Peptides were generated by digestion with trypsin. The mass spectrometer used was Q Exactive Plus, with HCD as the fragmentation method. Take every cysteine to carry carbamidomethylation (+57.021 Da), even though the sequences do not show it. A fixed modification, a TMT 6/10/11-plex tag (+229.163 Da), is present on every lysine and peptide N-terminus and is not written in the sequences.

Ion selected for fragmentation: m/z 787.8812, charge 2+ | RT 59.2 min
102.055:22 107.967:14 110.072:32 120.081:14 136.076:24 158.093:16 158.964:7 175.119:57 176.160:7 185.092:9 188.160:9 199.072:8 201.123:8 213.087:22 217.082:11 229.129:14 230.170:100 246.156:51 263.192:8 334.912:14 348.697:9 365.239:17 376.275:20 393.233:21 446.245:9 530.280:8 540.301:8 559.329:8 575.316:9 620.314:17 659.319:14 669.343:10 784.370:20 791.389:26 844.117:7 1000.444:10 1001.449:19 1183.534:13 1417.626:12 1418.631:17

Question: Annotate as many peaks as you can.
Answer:
230.170: whole tag
175.119: y1
246.156: y2
791.389: y7
136.076: immonium Y
102.055: immonium E
393.233: b1
784.370: b4
365.239: a1
158.093: y1-NH3
120.081: immonium F
229.129: y2-NH3
217.082: int(SE)
1000.444: b6
669.343: b3
575.316: y5
201.123: int(IS)
199.072: int(SE-H2O)
540.301: b2

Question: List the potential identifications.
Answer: YFEDSEISEAR
P(correct): 99%
Also possible: none in contention

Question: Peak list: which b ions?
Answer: b1, b2, b3, b4 and b6.

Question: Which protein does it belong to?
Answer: Sterile alpha motif domain-containing protein 9-like (Samd9l, Q69Z37), residues 267 to 277.

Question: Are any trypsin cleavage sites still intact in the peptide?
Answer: No.